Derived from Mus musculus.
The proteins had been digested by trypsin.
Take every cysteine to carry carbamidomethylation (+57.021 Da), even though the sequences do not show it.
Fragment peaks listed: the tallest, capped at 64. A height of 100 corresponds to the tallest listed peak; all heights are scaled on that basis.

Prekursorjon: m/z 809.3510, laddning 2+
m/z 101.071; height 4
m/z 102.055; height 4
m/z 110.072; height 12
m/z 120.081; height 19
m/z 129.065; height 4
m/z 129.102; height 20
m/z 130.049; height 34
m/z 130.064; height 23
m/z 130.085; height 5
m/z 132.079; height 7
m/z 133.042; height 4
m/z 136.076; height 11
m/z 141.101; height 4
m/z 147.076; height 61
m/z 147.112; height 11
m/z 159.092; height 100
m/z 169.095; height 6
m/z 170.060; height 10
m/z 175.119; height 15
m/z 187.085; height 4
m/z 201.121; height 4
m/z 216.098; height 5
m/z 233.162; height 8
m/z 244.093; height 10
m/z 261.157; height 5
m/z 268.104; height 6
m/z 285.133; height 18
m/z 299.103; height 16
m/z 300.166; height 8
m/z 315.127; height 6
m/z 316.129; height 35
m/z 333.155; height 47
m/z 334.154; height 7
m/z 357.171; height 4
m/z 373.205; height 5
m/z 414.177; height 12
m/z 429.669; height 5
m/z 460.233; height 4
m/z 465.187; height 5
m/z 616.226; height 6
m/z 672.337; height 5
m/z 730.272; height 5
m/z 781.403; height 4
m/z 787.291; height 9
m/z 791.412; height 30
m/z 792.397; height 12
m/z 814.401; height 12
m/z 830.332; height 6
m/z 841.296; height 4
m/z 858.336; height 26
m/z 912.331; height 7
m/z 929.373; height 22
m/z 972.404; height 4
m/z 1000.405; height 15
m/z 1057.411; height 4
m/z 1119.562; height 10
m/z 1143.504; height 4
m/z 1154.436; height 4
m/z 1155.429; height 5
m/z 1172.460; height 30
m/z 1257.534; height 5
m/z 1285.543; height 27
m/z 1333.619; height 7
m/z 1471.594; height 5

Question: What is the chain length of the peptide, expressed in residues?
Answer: Number of residues: 15.

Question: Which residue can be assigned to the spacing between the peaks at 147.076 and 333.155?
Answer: The gap equals 186.079 and corresponds to tryptophan (W), which has a residue mass of 186.079.

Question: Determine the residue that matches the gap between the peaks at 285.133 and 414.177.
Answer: The peaks are 129.044 apart, matching glutamate (E) with residue mass 129.043.

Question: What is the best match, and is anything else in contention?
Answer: FHESDNGAAAGDLWQ (0.99)

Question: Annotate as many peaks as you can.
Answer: W immonium (159.092) | y1 (147.076) | y2 (333.155) | y2-17 (316.129) | y1-17 (130.049) | b12 (1172.460) | b13 (1285.543) | b8 (858.336) | b9 (929.373) | F immonium (120.081) | b2 (285.133) | b10 (1000.405) | b3 (414.177) | H immonium (110.072) | internal AGD (244.093) | b7 (787.291) | internal LW (300.166) | b9-17 (912.331) | internal AAGD (315.127) | a8 (830.332) | b5 (616.226) | b12-17 (1155.429) | b14 (1471.594) | a13 (1257.534) | b9^2 (465.187) | b6 (730.272) | b8^2 (429.669) | Q immonium (101.071) | a10 (972.404) | y1-18 (129.065) | b8-17 (841.296) | E immonium (102.055) | b11 (1057.411) | b12-18 (1154.436)

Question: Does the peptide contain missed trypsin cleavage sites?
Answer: The peptide contains none.

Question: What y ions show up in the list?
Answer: y1 and y2.